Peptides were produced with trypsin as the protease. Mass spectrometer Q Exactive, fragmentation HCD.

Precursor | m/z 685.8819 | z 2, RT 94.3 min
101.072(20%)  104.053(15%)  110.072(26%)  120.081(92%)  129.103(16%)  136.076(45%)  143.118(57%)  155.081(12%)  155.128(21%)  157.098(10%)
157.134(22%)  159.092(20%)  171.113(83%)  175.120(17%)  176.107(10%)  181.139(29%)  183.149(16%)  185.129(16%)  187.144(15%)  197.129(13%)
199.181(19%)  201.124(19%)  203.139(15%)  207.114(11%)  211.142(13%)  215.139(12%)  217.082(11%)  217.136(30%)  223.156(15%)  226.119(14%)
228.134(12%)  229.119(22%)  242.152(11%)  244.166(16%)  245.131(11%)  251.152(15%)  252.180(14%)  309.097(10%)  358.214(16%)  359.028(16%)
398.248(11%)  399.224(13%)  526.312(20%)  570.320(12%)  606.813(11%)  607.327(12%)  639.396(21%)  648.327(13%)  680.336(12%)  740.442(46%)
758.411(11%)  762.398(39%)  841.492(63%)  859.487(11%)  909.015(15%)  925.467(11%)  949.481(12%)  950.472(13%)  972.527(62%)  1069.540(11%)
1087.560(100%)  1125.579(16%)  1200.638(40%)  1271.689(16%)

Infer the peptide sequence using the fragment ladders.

For the precursor at m/z 685.8819 in charge state 2+, the neutral mass is 1369.749 Da.

y ladder, read from the C-terminal end, beginning with water plus a proton (19.018):
y1 181.139: +162.121 = R(+6.02)
y? 526.312: +345.173 = a gap, not read here
y? 639.396: +113.084 = L/I
y? 740.442: +101.046 = T
y? 841.492: +101.050 = T
y? 972.527: +131.035 = M
y? 1087.560: +115.033 = D
y? 1200.638: +113.078 = L/I
y? 1271.689: +71.051 = A
End of the y ladder to MH+: 99.07 = V

b series | from N-terminus | start H+ (1.007):
b2 171.113: +170.106 = possibly A + V, or G + L/I (order not shown)
b4 399.224: +228.111 = possibly D + L/I, or E + V, or M + P (order not shown)

These singly charged ions give only part of the sequence: VALDMTTL(345.173 Da)R(+6.02). Any L could be I.

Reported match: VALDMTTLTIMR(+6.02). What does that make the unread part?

TIM weighs 345.172, for the gap of 345.173.
Peptide mass: 1369.740 Da (calculated).

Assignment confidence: 90%
Ion assignments: {"104.053": "imm. M", "143.118": "a2", "171.113": "b2", "181.139": "y1", "399.224": "b4", "526.312": "y4", "639.396": "y5", "740.442": "y6", "841.492": "y7", "972.527": "y8", "1069.540": "y9-H2O", "1087.560": "y9", "1200.638": "y10", "1271.689": "y11"}